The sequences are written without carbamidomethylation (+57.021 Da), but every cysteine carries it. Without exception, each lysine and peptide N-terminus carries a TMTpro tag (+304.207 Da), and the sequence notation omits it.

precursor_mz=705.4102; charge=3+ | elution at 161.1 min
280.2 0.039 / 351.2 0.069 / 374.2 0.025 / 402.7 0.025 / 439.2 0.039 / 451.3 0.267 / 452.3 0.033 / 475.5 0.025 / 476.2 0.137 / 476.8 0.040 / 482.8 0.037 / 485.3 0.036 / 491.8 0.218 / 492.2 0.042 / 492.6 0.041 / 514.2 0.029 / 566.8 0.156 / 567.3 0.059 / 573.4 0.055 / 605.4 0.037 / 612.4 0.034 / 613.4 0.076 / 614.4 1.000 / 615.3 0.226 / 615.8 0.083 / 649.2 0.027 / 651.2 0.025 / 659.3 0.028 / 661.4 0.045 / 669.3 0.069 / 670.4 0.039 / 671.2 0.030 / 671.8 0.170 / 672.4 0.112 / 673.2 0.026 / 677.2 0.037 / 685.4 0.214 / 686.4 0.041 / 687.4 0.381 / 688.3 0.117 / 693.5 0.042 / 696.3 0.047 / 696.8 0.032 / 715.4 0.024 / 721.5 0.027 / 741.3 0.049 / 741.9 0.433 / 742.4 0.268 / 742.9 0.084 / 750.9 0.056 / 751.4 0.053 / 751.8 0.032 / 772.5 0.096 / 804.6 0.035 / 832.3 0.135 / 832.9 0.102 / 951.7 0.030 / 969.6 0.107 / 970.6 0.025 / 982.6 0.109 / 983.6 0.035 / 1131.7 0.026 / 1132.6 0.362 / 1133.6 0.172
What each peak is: 451.3 -> y1, 476.2 -> b6-H2O(2+), 485.3 -> b6(2+), 491.8 -> y6(2+), 566.8 -> b7(2+), 573.4 -> y7(2+), 614.4 -> y2, 615.8 -> b8(2+), 671.8 -> b9(2+), 685.4 -> y3, 686.4 -> y3 13C, 715.4 -> b10(2+), 721.5 -> b4, 741.9 -> b11-H2O(2+), 750.9 -> b11(2+), 772.5 -> y4, 804.6 -> b5-H2O, 832.9 -> b12(2+), 969.6 -> b6, 970.6 -> b6 13C, 982.6 -> y6, 983.6 -> y6 13C, 1132.6 -> b7, 1133.6 -> b7 13C
Call: FVVATFYPLSAYK 99%
Modified residues: only the fixed ones | Elemental formula: C92[13C]14H158N16[15N]4O24 | Error: -1.0 ppm | Intensity explained: 60% | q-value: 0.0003 | From protein: Serine/threonine-protein kinase Kist (UHMK1, Q8TAS1) | Location: 398-410 | Organism: Homo sapiens | Measured neutral mass: 2113.209 Da | Order taken from the database: F1-A4, T5-F6

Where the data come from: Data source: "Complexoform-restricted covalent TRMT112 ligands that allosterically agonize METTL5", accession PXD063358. Species: Homo sapiens. Recorded for this sample: strain: Ramos; material: cells; extract: streptavidin enrichment of probe-labelled proteins (protein-directed ABPP); method: TMT multiplex, MS3, Orbitrap; multiplexed conditions: DMSO or competitors FWG-1A, FWG-1B, FWG-2A, FWG-2B (50 µM, 3 h) followed by alkyne probes FWG-3A, FWG-3B, FWG-4A, FWG-4B (10 µM, 1 h); fraction: 03. Digested with trypsin. Fragmented using CID. Expect fragment mass errors of up to 0.5 m/z.